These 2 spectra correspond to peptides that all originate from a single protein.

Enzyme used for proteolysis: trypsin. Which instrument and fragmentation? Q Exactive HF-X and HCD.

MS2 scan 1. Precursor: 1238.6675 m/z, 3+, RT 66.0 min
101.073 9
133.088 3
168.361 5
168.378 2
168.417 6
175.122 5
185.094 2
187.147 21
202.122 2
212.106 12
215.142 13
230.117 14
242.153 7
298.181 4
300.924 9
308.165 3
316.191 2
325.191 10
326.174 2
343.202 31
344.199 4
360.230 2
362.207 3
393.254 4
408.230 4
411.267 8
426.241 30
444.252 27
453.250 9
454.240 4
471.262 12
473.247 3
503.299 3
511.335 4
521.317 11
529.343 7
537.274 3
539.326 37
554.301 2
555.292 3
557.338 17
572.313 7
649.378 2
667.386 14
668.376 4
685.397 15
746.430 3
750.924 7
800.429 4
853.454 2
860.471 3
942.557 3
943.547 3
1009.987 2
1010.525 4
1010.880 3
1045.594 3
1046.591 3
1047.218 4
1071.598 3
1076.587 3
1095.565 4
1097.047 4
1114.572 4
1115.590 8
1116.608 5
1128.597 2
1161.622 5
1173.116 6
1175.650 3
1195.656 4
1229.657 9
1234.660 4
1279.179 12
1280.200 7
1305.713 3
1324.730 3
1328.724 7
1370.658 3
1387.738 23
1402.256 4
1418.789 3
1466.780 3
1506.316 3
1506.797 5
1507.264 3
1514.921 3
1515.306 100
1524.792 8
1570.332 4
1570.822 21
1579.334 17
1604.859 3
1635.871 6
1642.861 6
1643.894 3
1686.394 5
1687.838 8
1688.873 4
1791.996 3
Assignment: TIQTLQPEFVVIDSIQTIYHPDVTSAAGSVTQVR
Reliability: high, 99%
Alternative assignments: none found
Ion assignments: [(175.122, "y1"), (503.299, "y4"), (746.430, "y7"), (1076.587, "y11"), (1175.650, "y12"), (1387.738, "y14"), (1524.792, "y15"), (1115.590, "y21++"), (1173.116, "y22++"), (1229.657, "y23++"), (1279.179, "y24++"), (1328.724, "y25++"), (1402.256, "y26++"), (1466.780, "y27++"), (1515.306, "y28++"), (1579.334, "y29++"), (1635.871, "y30++"), (1686.394, "y31++"), (215.142, "b2"), (343.202, "b3"), (444.252, "b4"), (557.338, "b5"), (685.397, "b6"), (800.429, "y8-NH3"), (1506.797, "y28-NH3++"), (1570.332, "y29-H2O++"), (1570.822, "y29-NH3++"), (325.191, "b3-H2O"), (326.174, "b3-NH3"), (426.241, "b4-H2O"), (539.326, "b5-H2O"), (667.386, "b6-H2O"), (668.376, "b6-NH3"), (187.147, "a2"), (529.343, "a5"), (202.122, "int(QT-CO)"), (212.106, "int(QT-H2O)"), (230.117, "int(QT)"), (242.153, "int(IQ)"), (471.262, "int(QTLQ)"), (473.247, "int(PEFV)"), (572.313, "int(PEFVV)"), (101.073, "Imm-Q")]

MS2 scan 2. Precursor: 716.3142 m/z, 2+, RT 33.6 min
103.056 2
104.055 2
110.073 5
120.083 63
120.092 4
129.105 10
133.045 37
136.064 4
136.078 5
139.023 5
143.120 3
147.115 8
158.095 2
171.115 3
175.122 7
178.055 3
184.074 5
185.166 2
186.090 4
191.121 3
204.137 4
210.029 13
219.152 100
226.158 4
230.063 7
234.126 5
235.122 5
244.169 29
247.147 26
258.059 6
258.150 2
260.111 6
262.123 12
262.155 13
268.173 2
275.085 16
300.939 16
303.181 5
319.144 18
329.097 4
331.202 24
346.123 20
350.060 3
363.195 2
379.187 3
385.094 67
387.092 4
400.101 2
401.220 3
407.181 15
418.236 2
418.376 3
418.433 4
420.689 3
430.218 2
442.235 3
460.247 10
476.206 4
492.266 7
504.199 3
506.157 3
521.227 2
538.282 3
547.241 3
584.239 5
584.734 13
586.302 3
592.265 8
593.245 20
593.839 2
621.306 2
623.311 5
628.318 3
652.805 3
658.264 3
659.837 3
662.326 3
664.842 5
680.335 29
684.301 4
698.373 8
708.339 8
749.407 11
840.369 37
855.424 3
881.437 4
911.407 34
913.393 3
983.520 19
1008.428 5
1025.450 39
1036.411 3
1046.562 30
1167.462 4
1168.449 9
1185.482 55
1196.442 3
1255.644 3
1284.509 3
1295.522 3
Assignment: FVC(cam)NAC(cam)GYESPK
Reliability: high, 99%
Alternative assignments: none found
Ion assignments: [(147.115, "y1"), (244.169, "y2"), (331.202, "y3"), (460.247, "y4"), (623.311, "y5"), (680.335, "y6"), (840.369, "y7"), (420.689, "y7++"), (911.407, "y8"), (1025.450, "y9"), (1185.482, "y10"), (593.245, "y10++"), (247.147, "b2"), (407.181, "b3"), (521.227, "b4"), (592.265, "b5"), (129.105, "y1-H2O"), (226.158, "y2-H2O"), (442.235, "y4-H2O"), (662.326, "y6-H2O"), (1008.428, "y9-NH3"), (1168.449, "y10-NH3"), (584.239, "y10-H2O++"), (584.734, "y10-NH3++"), (504.199, "b4-NH3"), (219.152, "a2"), (379.187, "a3"), (158.095, "int(NA-CO)"), (186.090, "int(NA)"), (260.111, "int(VC(cam))"), (275.085, "int(C(cam)N)"), (346.123, "int(C(cam)NA)"), (506.157, "int(C(cam)NAC(cam))"), (120.083, "Imm-F"), (133.045, "Imm-C(cam)"), (136.078, "Imm-Y")]

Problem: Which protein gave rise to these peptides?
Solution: DNA repair protein RadA (radA, A0A1D2KGY7, Brochothrix thermosphacta).

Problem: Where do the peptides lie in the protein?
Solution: FVCNACGYESPK (10-21), TIQTLQPEFVVIDSIQTIYHPDVTSAAGSVTQVR (164-197).

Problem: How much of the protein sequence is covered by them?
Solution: The peptides cover 46 of the 461 residues, i.e. 10%.